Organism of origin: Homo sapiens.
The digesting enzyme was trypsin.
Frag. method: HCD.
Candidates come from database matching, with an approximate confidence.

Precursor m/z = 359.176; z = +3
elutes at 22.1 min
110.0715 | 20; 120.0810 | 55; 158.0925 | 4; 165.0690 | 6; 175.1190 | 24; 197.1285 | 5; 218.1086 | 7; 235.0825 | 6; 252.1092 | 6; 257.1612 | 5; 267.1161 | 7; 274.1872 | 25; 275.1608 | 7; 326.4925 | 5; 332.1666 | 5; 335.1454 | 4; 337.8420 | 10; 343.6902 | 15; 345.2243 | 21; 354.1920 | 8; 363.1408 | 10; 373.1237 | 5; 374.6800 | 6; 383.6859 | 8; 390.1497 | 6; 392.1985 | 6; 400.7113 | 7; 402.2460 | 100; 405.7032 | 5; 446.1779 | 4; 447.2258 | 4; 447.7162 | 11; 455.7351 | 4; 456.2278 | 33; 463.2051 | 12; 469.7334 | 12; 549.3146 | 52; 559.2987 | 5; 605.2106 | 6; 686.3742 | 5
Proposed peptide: M(ox)QNHFGAVR (prob. 0.99)
Formula: C45H70N16O13S
Cleavages seen: 7 of 8
From protein: Nucleoporin p54 (NUP54, Q7Z3B4)
Order not fixed by the main ion series: M1-Q2
Peaks accounted for: 110.0715 -> immonium H, 120.0810 -> immonium F, 158.0925 -> y1-NH3, 175.1190 -> y1, 252.1092 -> internal-NH, 257.1612 -> y2-NH3, 274.1872 -> y2, 275.1608 -> y5^2+, 337.8420 -> parent-CH4SO^3+, 343.6902 -> y6^2+, 345.2243 -> y3, 392.1985 -> y7-NH3^2+, 400.7113 -> y7^2+, 402.2460 -> y4, 456.2278 -> y8-NH3^2+, 463.2051 -> b4-CH4SO, 549.3146 -> y5, 686.3742 -> y6